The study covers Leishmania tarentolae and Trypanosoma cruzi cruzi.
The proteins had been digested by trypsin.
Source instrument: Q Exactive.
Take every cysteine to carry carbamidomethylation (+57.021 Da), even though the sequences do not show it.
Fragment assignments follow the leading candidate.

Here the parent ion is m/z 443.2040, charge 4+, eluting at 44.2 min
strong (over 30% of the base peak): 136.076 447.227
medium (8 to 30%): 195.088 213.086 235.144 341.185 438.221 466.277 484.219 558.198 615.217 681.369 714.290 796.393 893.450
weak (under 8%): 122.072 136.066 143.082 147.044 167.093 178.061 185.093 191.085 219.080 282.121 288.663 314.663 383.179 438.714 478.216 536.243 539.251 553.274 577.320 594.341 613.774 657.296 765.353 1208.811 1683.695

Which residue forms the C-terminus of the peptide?
K = lysine.

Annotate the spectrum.
136.076 immonium Y, 167.093 int GH-CO, 185.093 int DP-CO, 191.085 int SM-CO, 195.088 int GH, 213.086 int DP, 219.080 int SM, 235.144 a_2, 282.121 int GHS, 341.185 y_5(2+), 438.221 y_7-H2O(2+), 438.714 y_7-NH3(2+), 447.227 y_7(2+), 466.277 y_3, 484.219 y_12(3+), 536.243 y_14(3+), 539.251 y_9-H2O(2+), 577.320 y_4-NH3, 594.341 y_4, 613.774 y_10(2+), 657.296 y_11(2+), 681.369 y_5, 796.393 y_6, 893.450 y_7

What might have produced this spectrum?
YVGHSMSDPDSQYRK
Match confidence: 99%

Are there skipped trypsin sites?
Missed after R14; count 1.

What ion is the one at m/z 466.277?
The signal at m/z 466.277 corresponds to y_3, namely the last 3 residues (YRK), charge 1+.